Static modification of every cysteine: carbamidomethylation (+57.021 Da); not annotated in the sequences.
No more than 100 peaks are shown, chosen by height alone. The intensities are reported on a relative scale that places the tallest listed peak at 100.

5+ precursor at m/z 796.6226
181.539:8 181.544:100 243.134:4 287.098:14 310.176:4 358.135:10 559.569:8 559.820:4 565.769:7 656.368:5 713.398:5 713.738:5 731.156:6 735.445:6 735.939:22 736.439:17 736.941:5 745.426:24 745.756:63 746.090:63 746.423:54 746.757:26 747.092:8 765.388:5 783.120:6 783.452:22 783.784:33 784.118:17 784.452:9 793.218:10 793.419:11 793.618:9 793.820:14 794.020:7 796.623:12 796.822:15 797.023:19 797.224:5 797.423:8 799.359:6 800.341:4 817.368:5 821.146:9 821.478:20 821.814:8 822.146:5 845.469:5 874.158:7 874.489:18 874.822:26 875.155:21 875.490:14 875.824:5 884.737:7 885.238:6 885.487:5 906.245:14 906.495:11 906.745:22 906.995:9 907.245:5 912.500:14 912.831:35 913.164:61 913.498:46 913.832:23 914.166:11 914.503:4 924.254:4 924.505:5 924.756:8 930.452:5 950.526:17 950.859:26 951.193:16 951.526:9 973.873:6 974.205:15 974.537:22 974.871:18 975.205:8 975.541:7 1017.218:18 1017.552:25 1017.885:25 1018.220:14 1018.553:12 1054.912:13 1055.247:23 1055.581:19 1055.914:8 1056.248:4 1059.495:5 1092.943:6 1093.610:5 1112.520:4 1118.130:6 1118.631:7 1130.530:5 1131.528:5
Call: DGNASGTTLLEALDCILPPTRPTDKPLRLPLQ(deam)DVYK
Confidence: 75%
Precursor neutral mass: 3978.077 Da
Interpreted peaks: y2 = 310.176, y12²⁺ = 735.939, y18³⁺ = 713.398, y19²⁺ = 1118.130, y19³⁺ = 745.756, y20³⁺ = 783.452, y21³⁺ = 821.146, y22³⁺ = 874.489, y23³⁺ = 912.831, y24³⁺ = 950.526, y25³⁺ = 974.205, y26³⁺ = 1017.218, y27³⁺ = 1054.912, b3 = 287.098, b4 = 358.135, b9 = 817.368, b10 = 930.452, b11 = 1059.495, b12 = 1130.530, b9-H2O = 799.359, b9-NH3 = 800.341, b12-H2O = 1112.520, precursor-NH3⁵⁺ = 793.218, precursor⁵⁺ = 796.623, internal-LE = 243.134, y18³⁺ isotope = 713.738, y12²⁺ isotope = 736.439, y12²⁺ 2nd isotope = 736.941, y19³⁺ isotope = 746.090, y19³⁺ 2nd isotope = 746.423, y19³⁺ 3rd isotope = 746.757, y20³⁺ isotope = 783.784, y20³⁺ 2nd isotope = 784.118, y20³⁺ 3rd isotope = 784.452, precursor-NH3⁵⁺ isotope = 793.419, precursor-NH3⁵⁺ 2nd isotope = 793.618, precursor-NH3⁵⁺ 3rd isotope = 793.820, precursor⁵⁺ isotope = 796.822, precursor⁵⁺ 2nd isotope = 797.023, precursor⁵⁺ 3rd isotope = 797.224, y21³⁺ isotope = 821.478, y21³⁺ 2nd isotope = 821.814, y21³⁺ 3rd isotope = 822.146, y22³⁺ isotope = 874.822, y22³⁺ 2nd isotope = 875.155, y22³⁺ 3rd isotope = 875.490, y23³⁺ isotope = 913.164, y23³⁺ 2nd isotope = 913.498, y23³⁺ 3rd isotope = 913.832, y24³⁺ isotope = 950.859, y24³⁺ 2nd isotope = 951.193, y24³⁺ 3rd isotope = 951.526, y25³⁺ isotope = 974.537, y25³⁺ 2nd isotope = 974.871, y25³⁺ 3rd isotope = 975.205, y26³⁺ isotope = 1017.552, y26³⁺ 2nd isotope = 1017.885, y26³⁺ 3rd isotope = 1018.220, y27³⁺ isotope = 1055.247, y27³⁺ 2nd isotope = 1055.581, y27³⁺ 3rd isotope = 1055.914, y19²⁺ isotope = 1118.631, b12 isotope = 1131.528

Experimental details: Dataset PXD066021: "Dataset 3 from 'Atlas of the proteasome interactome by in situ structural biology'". The sample analysed here came from Homo sapiens. Sample conditions: strain: HCT116; material: cells; genotype: RPN11 biotin-TEV tagged knock-in; treatment: in situ SDA UV crosslinking. The proteins were cleaved with trypsin. Instrument | Orbitrap Eclipse.